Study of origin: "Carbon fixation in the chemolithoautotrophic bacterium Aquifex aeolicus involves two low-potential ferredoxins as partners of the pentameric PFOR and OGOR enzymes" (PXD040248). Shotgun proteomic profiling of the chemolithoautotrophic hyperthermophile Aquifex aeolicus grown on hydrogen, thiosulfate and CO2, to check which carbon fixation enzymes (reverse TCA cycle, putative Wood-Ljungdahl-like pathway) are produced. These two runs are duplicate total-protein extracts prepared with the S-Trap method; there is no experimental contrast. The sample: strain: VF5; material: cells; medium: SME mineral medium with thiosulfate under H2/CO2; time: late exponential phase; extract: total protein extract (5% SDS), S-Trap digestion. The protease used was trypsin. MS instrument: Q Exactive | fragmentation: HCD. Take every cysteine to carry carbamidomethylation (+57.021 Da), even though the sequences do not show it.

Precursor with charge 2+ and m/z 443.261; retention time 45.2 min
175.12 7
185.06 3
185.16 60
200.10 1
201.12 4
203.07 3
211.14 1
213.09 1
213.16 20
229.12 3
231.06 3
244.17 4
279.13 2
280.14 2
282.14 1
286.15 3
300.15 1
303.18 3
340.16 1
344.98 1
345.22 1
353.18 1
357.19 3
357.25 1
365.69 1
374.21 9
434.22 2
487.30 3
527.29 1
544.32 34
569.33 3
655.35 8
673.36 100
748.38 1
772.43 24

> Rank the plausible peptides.
IVEGLAQR
Reliability: 99%
Not ruled out: none

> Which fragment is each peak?
673.36 [y6], 185.16 [a2], 544.32 [y5], 772.43 [y7], 213.16 [b2], 374.21 [y3], 655.35 [y6-H2O], 175.12 [y1], 201.12 [internal-VE-CO], 303.18 [y2], 229.12 [internal-VE], 286.15 [y2-NH3], 487.30 [y4], 357.19 [y3-NH3], 282.14 [internal-EGL-H2O], 527.29 [y5-NH3], 300.15 [internal-EGL], 200.10 [internal-AQ]

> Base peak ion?
For m/z 673.36, the assignment is y6: the last 6 residues (EGLAQR), charge 1+.